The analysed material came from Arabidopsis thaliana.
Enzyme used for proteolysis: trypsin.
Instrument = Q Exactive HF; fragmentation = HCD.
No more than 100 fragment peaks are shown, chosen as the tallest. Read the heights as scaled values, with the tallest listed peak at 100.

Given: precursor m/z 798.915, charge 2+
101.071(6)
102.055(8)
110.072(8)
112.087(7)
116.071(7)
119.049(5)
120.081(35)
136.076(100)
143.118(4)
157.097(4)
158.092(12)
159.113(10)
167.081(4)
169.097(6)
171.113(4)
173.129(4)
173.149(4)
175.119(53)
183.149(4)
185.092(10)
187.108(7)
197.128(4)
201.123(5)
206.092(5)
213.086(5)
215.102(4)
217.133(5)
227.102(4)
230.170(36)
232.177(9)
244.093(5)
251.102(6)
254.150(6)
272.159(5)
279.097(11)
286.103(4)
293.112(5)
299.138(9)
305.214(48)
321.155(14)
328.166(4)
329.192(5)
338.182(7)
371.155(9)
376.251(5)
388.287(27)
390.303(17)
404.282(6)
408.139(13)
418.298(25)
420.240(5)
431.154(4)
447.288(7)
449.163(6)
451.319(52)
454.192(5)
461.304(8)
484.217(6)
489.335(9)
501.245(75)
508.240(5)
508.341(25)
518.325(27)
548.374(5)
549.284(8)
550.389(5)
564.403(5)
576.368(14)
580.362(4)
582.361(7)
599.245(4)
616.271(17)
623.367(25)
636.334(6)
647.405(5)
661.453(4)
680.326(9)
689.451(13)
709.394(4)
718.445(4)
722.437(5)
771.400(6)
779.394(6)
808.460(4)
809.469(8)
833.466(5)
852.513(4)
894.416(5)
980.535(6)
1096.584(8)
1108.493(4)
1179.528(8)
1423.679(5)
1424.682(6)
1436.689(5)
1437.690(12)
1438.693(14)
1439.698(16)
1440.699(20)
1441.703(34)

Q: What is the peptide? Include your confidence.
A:
  [TMTpro]-IASLYEDYYR (confidence 99%)

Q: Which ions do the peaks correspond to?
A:
102.055,immonium E
112.087,immonium R-17
136.076,immonium Y
158.092,y1-17
175.119,y1
254.150,internal ASL-18
272.159,internal ASL
305.214,whole tag
321.155,y2-17
338.182,y2
390.303,a1
408.139,internal YED
418.298,b1
484.217,y3-17
489.335,b2
501.245,y3
548.374,a3
576.368,b3
599.245,y4-17
616.271,y4
661.453,a4
689.451,b4
852.513,b5
1096.584,b7
1108.493,y8
1179.528,y9

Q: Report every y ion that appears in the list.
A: y1, y2, y3, y4, y8 and y9.

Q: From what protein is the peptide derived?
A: Monodehydroascorbate reductase 4, peroxisomal (MDAR4, Q9LK94), residues 206 to 215 (not unique: other genes encoding it, 1).

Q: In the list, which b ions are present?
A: b1, b2, b3, b4, b5 and b7.

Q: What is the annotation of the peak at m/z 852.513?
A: Ion b5 is the peak at m/z 852.513: the first 5 residues (IASLY), charge 1+.